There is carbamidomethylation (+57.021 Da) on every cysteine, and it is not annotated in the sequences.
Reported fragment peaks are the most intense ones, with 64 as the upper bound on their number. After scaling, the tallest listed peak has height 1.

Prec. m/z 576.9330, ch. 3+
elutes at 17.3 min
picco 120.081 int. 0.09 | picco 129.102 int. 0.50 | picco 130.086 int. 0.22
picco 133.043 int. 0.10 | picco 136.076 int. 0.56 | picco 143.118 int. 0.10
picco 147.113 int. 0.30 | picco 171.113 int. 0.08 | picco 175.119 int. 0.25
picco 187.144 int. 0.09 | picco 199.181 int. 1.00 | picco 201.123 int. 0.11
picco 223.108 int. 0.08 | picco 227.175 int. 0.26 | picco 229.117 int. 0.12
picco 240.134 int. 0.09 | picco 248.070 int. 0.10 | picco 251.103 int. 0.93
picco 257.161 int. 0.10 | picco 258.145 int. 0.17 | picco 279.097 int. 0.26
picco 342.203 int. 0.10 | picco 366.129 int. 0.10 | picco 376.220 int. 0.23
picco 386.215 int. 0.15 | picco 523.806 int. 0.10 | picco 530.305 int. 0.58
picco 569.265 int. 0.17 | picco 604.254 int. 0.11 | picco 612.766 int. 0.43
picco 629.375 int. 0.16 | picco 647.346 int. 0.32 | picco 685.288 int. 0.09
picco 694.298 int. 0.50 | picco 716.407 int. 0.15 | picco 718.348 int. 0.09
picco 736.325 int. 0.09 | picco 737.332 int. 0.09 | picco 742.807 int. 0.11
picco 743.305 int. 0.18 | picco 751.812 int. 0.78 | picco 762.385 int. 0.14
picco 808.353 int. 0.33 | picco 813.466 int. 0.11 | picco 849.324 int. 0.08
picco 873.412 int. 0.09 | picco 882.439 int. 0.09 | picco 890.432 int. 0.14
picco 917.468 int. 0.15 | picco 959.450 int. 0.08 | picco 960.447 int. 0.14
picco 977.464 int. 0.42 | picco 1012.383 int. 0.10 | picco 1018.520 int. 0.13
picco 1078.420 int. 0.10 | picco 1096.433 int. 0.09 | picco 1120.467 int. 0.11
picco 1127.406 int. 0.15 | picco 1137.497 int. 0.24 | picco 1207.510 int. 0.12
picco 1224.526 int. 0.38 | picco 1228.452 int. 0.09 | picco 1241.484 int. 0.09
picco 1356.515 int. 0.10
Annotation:
147.113,y1 +K
376.220,y3 +TQ
647.346,y5 +RD
890.432,y7 +QD
977.464,y8 +S
1137.497,y9 +C
1224.526,y10 +S
612.766,y10(2+)
694.298,y11(2+) +Y
751.812,y12(2+) +D
808.353,y13(2+) +L
227.175,b2 +IL
342.203,b3 +D
129.102,y1-H2O
130.086,y1-NH3
257.161,y2-H2O
258.145,y2-NH3
873.412,y7-NH3
959.450,y8-H2O
1120.467,y9-NH3
1207.510,y10-NH3
604.254,y10-NH3(2+)
685.288,y11-H2O(2+)
742.807,y12-H2O(2+)
743.305,y12-NH3(2+)
199.181,a2
201.123,int(LD-CO)
223.108,int(YS-CO)
229.117,int(LD)
248.070,int(SC)
251.103,int(YS)
279.097,int(DY)
366.129,int(DYS)
133.043,imm. C(cam)
136.076,imm. Y
Best hit: ILDYSCSQDRDTQK (very strong, 99%)
Modifications: only the fixed ones; Molecular formula: C70H113N21O28S; Monoisotopic mass: 1727.7785 Da; Precursor error: -0.7 ppm; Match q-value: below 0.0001; Source protein: Ubiquitin carboxyl-terminal hydrolase 9X (USP9X, Q93008); Observed mass: 1727.777 Da; Order not shown by the fragments: Q8-D9, R10-D11, T12-Q13

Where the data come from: The sample material stems from Homo sapiens. Conditions of this sample: strain: HEK293T; material: cells; treatment: paclitaxel (mitotic arrest); time: mitosis; medium: DMEM with 10% fetal bovine serum; extract: anti-FLAG immunoprecipitation, in-gel digest. Digestion enzyme: trypsin. The mass spectrometer used was Q Exactive HF, with HCD as the fragmentation method.